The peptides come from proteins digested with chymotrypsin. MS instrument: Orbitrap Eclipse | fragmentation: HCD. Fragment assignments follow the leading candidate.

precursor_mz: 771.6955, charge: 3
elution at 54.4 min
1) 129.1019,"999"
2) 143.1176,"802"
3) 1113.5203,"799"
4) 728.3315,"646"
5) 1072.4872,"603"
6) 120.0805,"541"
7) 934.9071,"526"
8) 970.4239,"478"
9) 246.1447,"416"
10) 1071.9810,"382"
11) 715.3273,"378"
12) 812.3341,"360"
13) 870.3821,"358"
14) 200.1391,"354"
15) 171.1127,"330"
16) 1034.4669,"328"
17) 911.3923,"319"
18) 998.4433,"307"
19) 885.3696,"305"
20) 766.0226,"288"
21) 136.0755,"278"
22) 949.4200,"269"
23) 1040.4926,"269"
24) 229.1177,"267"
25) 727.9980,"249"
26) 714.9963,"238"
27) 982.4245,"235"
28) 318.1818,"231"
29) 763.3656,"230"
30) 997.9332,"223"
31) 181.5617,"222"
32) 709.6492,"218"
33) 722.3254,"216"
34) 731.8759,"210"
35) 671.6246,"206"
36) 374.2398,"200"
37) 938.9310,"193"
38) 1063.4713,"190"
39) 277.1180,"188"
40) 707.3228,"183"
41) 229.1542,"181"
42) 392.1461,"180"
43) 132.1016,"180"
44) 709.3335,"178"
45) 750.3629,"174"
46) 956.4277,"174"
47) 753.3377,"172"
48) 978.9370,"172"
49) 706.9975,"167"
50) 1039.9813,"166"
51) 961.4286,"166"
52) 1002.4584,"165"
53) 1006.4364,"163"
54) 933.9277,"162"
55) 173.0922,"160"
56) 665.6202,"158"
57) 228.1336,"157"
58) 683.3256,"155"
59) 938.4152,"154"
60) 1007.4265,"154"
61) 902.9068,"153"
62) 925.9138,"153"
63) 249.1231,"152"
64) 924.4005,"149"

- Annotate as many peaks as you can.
  132.1016 = y1; 246.1447 = y2; 374.2398 = y3; 933.9277 = y15^2; 998.4433 = y16^2; 1071.9810 = y17^2; 714.9963 = y17^3; 171.1127 = b2; 318.1818 = b3; 870.3821 = b14^2; 934.9071 = b15^2; 970.4239 = b16^2; 1034.4669 = b17^2; 228.1336 = y2-H2O; 229.1177 = y2-NH3; 1039.9813 = y17-CH4SO^2; 1063.4713 = y17-NH3^2; 143.1176 = a2; 750.3629 = precursor-CH4SO^3; 766.0226 = precursor-NH3^3; 392.1461 = internal FED; 120.0805 = imm F; 715.3273 = y17^3 M+1; 1072.4872 = y17^2 M+1

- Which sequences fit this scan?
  {"AVFEDKFRPDM[Oxidation]EEEEAKNL": "90%", "AVFEDKFRP[Oxidation]DMEEEEAKNL": "5%"}